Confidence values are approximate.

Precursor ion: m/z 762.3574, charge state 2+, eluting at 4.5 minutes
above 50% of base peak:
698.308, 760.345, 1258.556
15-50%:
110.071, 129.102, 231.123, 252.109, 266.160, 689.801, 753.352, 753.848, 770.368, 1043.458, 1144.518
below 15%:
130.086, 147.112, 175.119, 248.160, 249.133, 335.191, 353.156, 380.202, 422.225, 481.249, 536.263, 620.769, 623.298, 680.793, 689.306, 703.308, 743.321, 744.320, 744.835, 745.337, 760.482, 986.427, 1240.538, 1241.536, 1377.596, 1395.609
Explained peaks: 147.112 y1, 248.160 y2, 335.191 y3, 422.225 y4, 536.263 y5, 623.298 y6, 770.368 y7, 986.427 y9, 1043.458 y10, 1144.518 y11, 1258.556 y12, 1395.609 y13, 698.308 y13(2+), 266.160 b2, 380.202 b3, 481.249 b4, 1377.596 b13, 689.306 b13(2+), 129.102 y1-H2O, 130.086 y1-NH3, 1240.538 y12-H2O, 1241.536 y12-NH3, 620.769 y12-H2O(2+), 689.801 y13-NH3(2+), 249.133 b2-NH3, 680.793 b13-NH3(2+), 753.352 precursor-H2O(2+), 753.848 precursor-NH3(2+), 252.109 HN internal, 353.156 HNT internal, 110.071 imm(H)
Peptide call: KHNTGTDFSNSSTK [99%]
Calculated monoisotopic mass: 1522.7012 Da | Precursor mass error: -0.6 ppm | Bond coverage: 12 of 13 | From protein: Deubiquitinating protein VCPIP1 (VCPIP1, Q96JH7) | Protein positions: 1053-1066 | Order not fixed by the main ion series: T6-D7

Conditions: The sample was prepared from Homo sapiens. The sample: extract: whole proteome; method: triplex SILAC (light/medium/heavy), basic reversed-phase fractionation, Q Exactive; silac mix: light lenalidomide 1 uM, medium lenalidomide 10 uM, heavy DMSO; fraction: 09. Proteins were subjected to digestion with trypsin. Precursor fragmentation: HCD.